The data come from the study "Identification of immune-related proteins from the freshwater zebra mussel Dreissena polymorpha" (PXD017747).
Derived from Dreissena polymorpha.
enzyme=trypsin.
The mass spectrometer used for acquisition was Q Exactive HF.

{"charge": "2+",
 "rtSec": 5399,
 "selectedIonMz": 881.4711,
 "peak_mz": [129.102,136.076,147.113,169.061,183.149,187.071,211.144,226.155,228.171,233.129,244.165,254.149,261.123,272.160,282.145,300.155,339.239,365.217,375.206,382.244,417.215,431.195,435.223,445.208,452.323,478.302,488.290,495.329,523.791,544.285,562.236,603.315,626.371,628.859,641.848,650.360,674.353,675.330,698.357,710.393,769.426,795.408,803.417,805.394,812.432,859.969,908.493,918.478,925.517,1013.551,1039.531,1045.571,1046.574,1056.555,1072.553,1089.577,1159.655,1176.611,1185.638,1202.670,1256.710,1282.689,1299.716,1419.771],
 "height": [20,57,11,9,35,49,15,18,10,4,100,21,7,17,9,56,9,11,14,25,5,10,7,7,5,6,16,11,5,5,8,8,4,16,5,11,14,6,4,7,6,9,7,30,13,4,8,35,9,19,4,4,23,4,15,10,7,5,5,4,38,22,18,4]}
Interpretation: no confident match
Measured neutral mass: 1760.928 Da